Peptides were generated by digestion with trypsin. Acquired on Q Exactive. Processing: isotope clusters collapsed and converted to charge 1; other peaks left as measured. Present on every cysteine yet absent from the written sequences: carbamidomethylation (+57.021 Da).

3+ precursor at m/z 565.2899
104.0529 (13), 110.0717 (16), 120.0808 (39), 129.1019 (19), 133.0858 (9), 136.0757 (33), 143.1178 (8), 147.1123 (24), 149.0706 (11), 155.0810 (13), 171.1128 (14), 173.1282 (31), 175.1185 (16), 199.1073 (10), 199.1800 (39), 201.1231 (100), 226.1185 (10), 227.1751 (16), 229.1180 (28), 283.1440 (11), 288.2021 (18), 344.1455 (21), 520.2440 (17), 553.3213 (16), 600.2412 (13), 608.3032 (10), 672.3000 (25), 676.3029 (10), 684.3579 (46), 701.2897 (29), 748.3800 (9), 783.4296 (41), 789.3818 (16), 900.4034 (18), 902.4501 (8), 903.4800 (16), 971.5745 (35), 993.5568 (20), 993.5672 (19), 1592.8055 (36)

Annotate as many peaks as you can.
y1+ +R at 175.1185 | y2+ +L at 288.2021 | y4+ +HQ at 553.3213 | y5+ +M at 684.3579 | y6+ +V at 783.4296 | y8+ +PL at 993.5672 | y13++ at 748.3800 | y14+ +P at 1592.8055 | b2+ +TP at 199.1073 | b7+ at 701.2897 | a2+ at 171.1128 | internal PGA at 226.1185 | internal PGAMEN at 600.2412 | immonium M at 104.0529 | immonium H at 110.0717

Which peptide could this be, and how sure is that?
TPGAMENPLVMHQLR [very high]

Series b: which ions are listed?
b2 and b7.